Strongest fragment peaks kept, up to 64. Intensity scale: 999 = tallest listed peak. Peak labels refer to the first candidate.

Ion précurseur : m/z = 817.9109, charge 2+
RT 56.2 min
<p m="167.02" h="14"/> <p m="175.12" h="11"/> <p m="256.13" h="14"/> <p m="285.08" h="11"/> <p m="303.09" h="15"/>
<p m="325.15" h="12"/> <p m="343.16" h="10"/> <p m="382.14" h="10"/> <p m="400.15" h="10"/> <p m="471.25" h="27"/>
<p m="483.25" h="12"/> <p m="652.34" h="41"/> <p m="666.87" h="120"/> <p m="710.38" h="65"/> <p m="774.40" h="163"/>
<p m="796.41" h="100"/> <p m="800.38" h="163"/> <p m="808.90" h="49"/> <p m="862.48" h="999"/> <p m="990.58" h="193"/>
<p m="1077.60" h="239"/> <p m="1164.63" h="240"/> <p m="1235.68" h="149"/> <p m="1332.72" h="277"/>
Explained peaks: {"y1": 175.12, "y5": 652.34, "y7": 862.48, "y8": 990.58, "y9": 1077.60, "y10": 1164.63, "y11": 1235.68, "y12": 1332.72, "y12 2+": 666.87, "y13 2+": 710.38, "b3": 303.09, "b4": 400.15, "b3-H2O": 285.08, "b4-H2O": 382.14, "p-H2O 2+": 808.90, "int SPA": 256.13, "int SPAS": 343.16, "int PASSK": 471.25}
Candidates:
- (carb)-GDSPASSKPISINYR [favoured, 80%]
Measured neutral mass: 1633.807 Da

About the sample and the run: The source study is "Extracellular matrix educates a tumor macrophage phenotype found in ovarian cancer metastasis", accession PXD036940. The material is from Homo sapiens. Conditions of this sample: clinical group: ovarian cancer metastasis; extract: ECM enrichment, urea solubilization, trypsin digest. Digested with trypsin. Measured on Q Exactive.